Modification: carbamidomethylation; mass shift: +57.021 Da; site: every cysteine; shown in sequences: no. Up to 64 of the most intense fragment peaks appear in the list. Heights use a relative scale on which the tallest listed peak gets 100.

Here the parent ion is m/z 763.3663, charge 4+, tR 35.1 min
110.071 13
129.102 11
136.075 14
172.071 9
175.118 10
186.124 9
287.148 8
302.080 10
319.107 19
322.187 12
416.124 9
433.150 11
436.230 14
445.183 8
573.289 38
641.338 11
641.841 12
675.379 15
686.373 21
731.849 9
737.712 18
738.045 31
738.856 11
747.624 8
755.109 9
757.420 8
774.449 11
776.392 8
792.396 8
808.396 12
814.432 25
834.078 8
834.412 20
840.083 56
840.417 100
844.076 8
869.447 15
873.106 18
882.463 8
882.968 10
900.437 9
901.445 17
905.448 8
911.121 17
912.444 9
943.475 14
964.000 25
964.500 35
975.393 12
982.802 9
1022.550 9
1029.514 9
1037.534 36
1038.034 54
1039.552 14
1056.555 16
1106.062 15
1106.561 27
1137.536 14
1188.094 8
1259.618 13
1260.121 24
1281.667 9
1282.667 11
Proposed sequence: NGM(ox)NVGSYHFYRPQTPQLEQLHNFR picked at isotope +1 (good)
PTMs: oxidation on M3 | Monoisotopic mass: 3048.4413 Da | Residues whose order the peaks leave open: N1-G2, G6-Y8, R12-T15, P16-Q17
Labelled peaks: 110.07 = imm(H), 136.08 = imm(Y), 172.07 = b2, 175.12 = y1, 287.15 = y4++, 302.08 = b3-NH3, 319.11 = b3, 322.19 = y2, 416.12 = b4-NH3, 433.15 = b4, 436.23 = y3, 445.18 = internal GSYH, 573.29 = y4, 641.34 = y10++, 641.84 = y10++ 13C, 686.37 = y5, 737.71 = y17+++, 738.05 = y17+++ 13C, 814.43 = y6, 840.08 = y20+++, 840.42 = y20+++ 13C, 873.11 = y21+++, 882.46 = y14++, 882.97 = y14++ 13C, 911.12 = y22+++, 943.48 = y7, 964.00 = y15++, 964.50 = y15++ 13C, 1037.53 = y16++, 1038.03 = y16++ 13C, 1056.56 = y8, 1106.06 = y17++, 1106.56 = y17++ 13C, 1259.62 = y20++, 1260.12 = y20++ 13C, 1281.67 = y10, 1282.67 = y10 13C

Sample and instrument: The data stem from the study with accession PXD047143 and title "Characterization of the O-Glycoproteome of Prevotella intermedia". The sample under study is from Prevotella intermedia ATCC 25611 = DSM 20706. Protease for the digest: trypsin. Instrument used: Orbitrap Fusion Lumos.